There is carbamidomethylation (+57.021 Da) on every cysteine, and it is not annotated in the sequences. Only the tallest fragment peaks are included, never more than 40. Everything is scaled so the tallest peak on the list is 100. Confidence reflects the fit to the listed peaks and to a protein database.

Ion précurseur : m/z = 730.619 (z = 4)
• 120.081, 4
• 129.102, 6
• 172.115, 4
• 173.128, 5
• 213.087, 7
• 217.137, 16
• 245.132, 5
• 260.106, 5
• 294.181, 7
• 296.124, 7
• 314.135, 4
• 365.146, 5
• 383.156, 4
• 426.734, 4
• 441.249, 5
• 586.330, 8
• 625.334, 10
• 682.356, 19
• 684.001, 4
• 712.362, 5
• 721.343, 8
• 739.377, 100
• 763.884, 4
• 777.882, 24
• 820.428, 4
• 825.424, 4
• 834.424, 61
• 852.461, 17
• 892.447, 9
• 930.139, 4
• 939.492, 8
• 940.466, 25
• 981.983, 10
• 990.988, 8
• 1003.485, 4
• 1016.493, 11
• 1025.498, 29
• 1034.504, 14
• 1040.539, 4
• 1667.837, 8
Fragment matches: [(294.181, "y2 +FK"), (441.249, "y3 +F"), (625.334, "y5 +PS"), (682.356, "y6 +G"), (739.377, "y7 +G"), (852.461, "y8 +L"), (426.734, "y8^2"), (939.492, "y9 +S"), (1040.539, "y10 +T"), (892.447, "y25^3"), (930.139, "y26^3 +L"), (245.132, "b2 +ML"), (721.343, "b13^2"), (777.882, "b14^2 +I"), (1667.837, "b15 +L"), (834.424, "b15^2"), (940.466, "b17^2 +PD"), (990.988, "b18^2 +T"), (1034.504, "b19^2 +S"), (129.102, "y1-H2O"), (825.424, "b15-H2O^2"), (981.983, "b18-H2O^2"), (1025.498, "b19-H2O^2"), (217.137, "a2"), (213.087, "PD internal"), (296.124, "PDT-H2O internal"), (314.135, "PDT internal"), (120.081, "F immonium")]
Peptide candidates:
1. MLSDSHGVETIRDILPDTSLGGPSFFK | very high
Formula: C129H203N33O42S | Calculated mass: 2918.4484 Da | Intensity explained: 87% | Bonds covered: 13 of 26 | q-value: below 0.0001 | Protein: Pleckstrin homology domain-containing family M member 1 (PLEKHM1, Q9Y4G2) | Location: 721-747 | Taxon: Homo sapiens | Precursor neutral mass: 2918.447 Da

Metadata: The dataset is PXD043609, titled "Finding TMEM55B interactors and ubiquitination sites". The sample material stems from Homo sapiens. Experimental condition: strain: U2OS; material: cells; genotype: overexpression of TMEM55B-GFP; extract: GFP immunoprecipitation, gel bands. The enzyme used for digestion was trypsin. Fragmentation: HCD; instrument: Orbitrap Fusion Lumos.